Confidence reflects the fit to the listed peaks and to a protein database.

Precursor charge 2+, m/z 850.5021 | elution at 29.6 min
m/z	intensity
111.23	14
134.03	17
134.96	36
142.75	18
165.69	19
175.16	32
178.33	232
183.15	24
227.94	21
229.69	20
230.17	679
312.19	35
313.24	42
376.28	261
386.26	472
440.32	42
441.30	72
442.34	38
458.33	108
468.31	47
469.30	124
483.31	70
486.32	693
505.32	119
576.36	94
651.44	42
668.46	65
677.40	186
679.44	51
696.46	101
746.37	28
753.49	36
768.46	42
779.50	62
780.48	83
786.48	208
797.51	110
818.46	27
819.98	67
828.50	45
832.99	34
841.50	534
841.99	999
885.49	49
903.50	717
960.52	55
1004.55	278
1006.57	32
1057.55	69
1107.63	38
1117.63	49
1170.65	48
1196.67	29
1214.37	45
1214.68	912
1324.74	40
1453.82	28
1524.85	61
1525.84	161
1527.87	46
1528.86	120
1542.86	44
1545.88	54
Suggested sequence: QK(+229.16)PITPETAEK(+229.16)
Posterior probability: 99%
Modifications: a TMT 6/10/11-plex tag on K2 and a TMT 6/10/11-plex tag on K11
Calculated monoisotopic mass: 1698.9922 Da
Mass error: -1.5 ppm
Intensity explained: 75%
Bond coverage: 9 of 10
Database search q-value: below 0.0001
Protein's organism: Homo sapiens
Annotation:
- whole tag, 230.17
- int(PIT), 312.19
- y1, 376.28
- a2, 458.33
- b2-H2O, 468.31
- b2-NH3, 469.30
- b2, 486.32
- y2, 505.32
- y3, 576.36
- a4, 668.46
- y4, 677.40
- b4-NH3, 679.44
- b4, 696.46
- b5-H2O, 779.50
- b5-NH3, 780.48
- y10²⁺, 786.48
- b5, 797.51
- prec-H2O²⁺, 841.50
- prec-NH3²⁺, 841.99
- y6-H2O, 885.49
- y6, 903.50
- y7, 1004.55
- b7-NH3, 1006.57
- b8-NH3, 1107.63
- y8, 1117.63
- y9-H2O, 1196.67
- y9, 1214.68
- b10, 1324.74

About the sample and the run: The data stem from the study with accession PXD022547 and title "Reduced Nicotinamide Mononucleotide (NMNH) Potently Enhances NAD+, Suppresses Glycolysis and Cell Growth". The sample was prepared from Homo sapiens. Cleaved with trypsin. Acquisition: HCD on Orbitrap Fusion Lumos.